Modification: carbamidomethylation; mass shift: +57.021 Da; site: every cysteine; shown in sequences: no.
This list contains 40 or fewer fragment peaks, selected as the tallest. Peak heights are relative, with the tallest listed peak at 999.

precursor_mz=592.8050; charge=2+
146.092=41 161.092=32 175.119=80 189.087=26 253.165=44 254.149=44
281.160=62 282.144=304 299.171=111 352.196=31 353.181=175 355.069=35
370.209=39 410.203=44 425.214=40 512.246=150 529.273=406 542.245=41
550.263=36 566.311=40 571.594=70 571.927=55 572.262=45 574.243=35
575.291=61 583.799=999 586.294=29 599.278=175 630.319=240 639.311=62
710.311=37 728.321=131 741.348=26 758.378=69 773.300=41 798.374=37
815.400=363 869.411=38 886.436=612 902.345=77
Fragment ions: 175.119 is y1, 281.160 is b2-H2O, 282.144 is b2-NH3, 299.171 is b2, 352.196 is b3-H2O, 353.181 is b3-NH3, 370.209 is b3, 410.203 is b4-NH3, 512.246 is y4-NH3, 529.273 is y4, 583.799 is prec-H2O++, 630.319 is y5, 639.311 is b6-NH3, 741.348 is y6-NH3, 758.378 is y6, 798.374 is y7-NH3, 815.400 is y7, 869.411 is y8-NH3, 886.436 is y8
Possible identities:
#1 (ac)-QKAGQTPQER, probability 95%
Monoisotopic mass: 1183.5945 Da; Matched intensity: 77%; Bond coverage: 6 of 9; Protein: Fatty acyl-CoA reductase 1 (FAR1, Q8WVX9); Measured neutral mass: 1183.595 Da
Probable co-eluting peptide: STSSHGTDEM(ox)ESSSYR, charge 3, m/z 592.90; its peaks: 189.087 is b2, 425.214 is y3, 599.278 is y5, 728.321 is y6, 773.300 is b8, 902.345 is b9

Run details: The analysed material came from Homo sapiens. Recorded for this sample: run type: fraction series; strain: Jurkat; material: cell lysate; extract: ubiquitinated peptides (COFRADIC enrichment); method: Q Exactive. The digestion used trypsin. Peptide fragmentation: HCD.